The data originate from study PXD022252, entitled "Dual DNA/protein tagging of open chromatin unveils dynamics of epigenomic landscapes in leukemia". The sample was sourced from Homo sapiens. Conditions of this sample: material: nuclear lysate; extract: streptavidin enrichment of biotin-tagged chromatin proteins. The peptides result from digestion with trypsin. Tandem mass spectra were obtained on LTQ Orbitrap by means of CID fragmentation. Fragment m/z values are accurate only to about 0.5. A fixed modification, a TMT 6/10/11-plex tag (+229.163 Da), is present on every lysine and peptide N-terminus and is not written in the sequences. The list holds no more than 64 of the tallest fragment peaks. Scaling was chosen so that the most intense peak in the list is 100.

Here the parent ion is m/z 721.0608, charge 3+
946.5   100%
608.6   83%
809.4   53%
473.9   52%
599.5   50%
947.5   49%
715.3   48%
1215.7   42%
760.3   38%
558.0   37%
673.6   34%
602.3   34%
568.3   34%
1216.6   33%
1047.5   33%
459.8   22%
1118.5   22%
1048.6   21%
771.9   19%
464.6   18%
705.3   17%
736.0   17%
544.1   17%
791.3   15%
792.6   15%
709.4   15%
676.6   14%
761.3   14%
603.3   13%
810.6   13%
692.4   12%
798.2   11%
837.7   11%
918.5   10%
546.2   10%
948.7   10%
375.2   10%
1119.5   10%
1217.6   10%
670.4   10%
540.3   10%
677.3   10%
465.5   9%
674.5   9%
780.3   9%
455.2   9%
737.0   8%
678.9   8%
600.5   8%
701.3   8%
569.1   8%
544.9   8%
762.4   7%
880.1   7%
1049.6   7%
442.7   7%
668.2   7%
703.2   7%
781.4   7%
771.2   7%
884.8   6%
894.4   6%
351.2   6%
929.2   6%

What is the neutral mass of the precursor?
Evaluating 3 × (m/z − 1.00728) gives 2160.161 Da.

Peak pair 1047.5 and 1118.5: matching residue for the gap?
Subtraction gives 71.0, which matches the residue mass of alanine (A) (71.0).

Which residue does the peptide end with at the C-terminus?
Arginine, symbol R.

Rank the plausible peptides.
PQLPGSHPATWSAGGIISR (99%)

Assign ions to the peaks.
m/z 375.2: y(3)
m/z 455.2: b(2)
m/z 473.9: y(9)^2 or b(7)^2
m/z 540.3: a(3)
m/z 558.0: b(9)^2
m/z 568.3: b(3)
m/z 569.1: b(3) 13C
m/z 599.5: b(10)-H2O^2 or y(12)-H2O^2
m/z 602.3: y(6)
m/z 603.3: y(6) 13C
m/z 608.6: y(12)^2 or b(10)^2
m/z 692.4: b(11)-H2O^2
m/z 701.3: b(11)^2
m/z 705.3: b(5)-NH3
m/z 715.3: p-H2O^3
m/z 736.0: b(12)-H2O^2
m/z 760.3: y(8)
m/z 761.3: y(8) 13C
m/z 771.9: b(13)-NH3^2 or b(13)-H2O^2
m/z 780.3: b(13)^2
m/z 791.3: b(6)-H2O
m/z 809.4: b(6)
m/z 810.6: b(6) 13C
m/z 837.7: b(15)^2
m/z 894.4: b(16)^2
m/z 918.5: a(7) or y(18)^2
m/z 946.5: y(9) or b(7)
m/z 1047.5: y(10)
m/z 1048.6: y(10) 13C
m/z 1118.5: y(11)
m/z 1119.5: y(11) 13C
m/z 1215.7: b(10) or y(12)

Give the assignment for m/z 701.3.
That peak, m/z 701.3, is b(11)^2: the first 11 residues (PQLPGSHPATW), charge 2+.

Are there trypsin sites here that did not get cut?
It has none.

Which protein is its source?
Tyrosine-protein kinase SYK (SYK, P43405), residues 274 to 292.